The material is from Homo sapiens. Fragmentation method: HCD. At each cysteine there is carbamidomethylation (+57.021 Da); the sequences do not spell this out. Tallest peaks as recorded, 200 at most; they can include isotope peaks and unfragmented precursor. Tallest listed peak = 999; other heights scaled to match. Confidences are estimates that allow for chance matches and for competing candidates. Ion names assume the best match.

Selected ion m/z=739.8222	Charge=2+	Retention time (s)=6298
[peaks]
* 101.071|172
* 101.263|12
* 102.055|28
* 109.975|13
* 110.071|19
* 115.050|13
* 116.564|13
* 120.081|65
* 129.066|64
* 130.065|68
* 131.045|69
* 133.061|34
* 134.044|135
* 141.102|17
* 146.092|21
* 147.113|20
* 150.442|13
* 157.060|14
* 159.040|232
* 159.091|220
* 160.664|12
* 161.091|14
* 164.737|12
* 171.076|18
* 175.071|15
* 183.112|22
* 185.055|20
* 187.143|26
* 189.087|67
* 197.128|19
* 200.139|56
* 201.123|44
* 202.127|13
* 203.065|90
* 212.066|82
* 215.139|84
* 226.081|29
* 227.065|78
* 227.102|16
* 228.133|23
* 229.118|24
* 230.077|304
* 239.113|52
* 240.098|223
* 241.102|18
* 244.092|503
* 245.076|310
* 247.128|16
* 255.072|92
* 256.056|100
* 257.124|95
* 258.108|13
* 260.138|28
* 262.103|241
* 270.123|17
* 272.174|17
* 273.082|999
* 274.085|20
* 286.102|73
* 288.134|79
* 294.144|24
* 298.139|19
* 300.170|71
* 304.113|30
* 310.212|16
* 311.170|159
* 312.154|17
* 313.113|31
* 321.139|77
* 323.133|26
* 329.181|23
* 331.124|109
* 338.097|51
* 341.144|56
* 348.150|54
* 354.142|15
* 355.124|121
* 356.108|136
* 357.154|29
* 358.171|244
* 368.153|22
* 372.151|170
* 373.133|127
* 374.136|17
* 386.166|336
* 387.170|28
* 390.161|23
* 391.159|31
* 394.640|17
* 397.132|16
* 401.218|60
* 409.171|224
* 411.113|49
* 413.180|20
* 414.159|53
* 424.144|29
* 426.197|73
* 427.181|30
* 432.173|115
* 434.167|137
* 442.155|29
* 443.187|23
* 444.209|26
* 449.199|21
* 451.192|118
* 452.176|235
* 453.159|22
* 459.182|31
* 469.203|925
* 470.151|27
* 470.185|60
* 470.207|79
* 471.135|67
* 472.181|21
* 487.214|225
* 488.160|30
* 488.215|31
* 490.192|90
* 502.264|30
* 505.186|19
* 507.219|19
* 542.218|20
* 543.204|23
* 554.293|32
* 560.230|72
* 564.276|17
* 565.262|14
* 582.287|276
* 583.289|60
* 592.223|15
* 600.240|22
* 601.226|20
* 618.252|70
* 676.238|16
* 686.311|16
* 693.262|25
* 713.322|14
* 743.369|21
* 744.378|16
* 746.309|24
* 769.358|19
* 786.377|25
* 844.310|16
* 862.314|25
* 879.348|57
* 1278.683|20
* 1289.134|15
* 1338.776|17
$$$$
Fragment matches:
ion	m/z
y1+	134.044
y2+	262.103
y3+	390.161
y4+	505.186
y5+	592.223
y6+	693.262
y7+	879.348
b1+	159.040
b2+	273.082
b3+	386.166
b4+	487.214
b6+	786.377
y2-H2O+	244.092
y2-NH3+	245.076
y3-H2O+	372.151
y3-NH3+	373.133
y4-NH3+	488.160
y6-NH3+	676.238
y7-NH3+	862.314
b2-H2O+	255.072
b2-NH3+	256.056
b3-H2O+	368.153
b4-H2O+	469.203
b4-NH3+	470.185
b5-H2O+	582.287
a1+	131.045
a3+	358.171
TS-CO internal	161.091
TS-H2O internal	171.076
SD-CO internal	175.071
SD-H2O internal	185.055
LT-CO internal	187.143
TS internal	189.087
LT-H2O internal	197.128
NL-CO internal	200.139
SD internal	203.065
LT internal	215.139
NL internal	228.133
QQ internal	257.124
WT-CO internal	260.138
WT-H2O internal	270.123
LW-CO internal	272.174
TSD-H2O internal	286.102
WT internal	288.134
LW internal	300.170
TSD internal	304.113
NLT-H2O internal	311.170
SDQ-H2O internal	313.113
NLT internal	329.181
SDQ internal	331.124
TLW internal	401.218
TSDQ internal	432.173
SDQQ internal	459.182
WTSD internal	490.192
TLWT internal	502.264
Imm-Q	101.071
Imm-W	159.091
b2+ iso1	274.085
y3-NH3+ iso1	374.136
b3+ iso1	387.170
b4-H2O+ iso1	470.207
b4+ iso1	488.215
b5-H2O+ iso1	583.289
Best candidate: [Carbamyl]-DNLTLWTSDQQD (0.99)
Modifications: carbamylation on the N-terminus | Theoretical neutral mass: 1477.6321 Da | Share of listed intensity explained: 66% | Bonds covered: 11 of 11 | Observed mass: 1477.630 Da | Order not fixed by the main ion series: none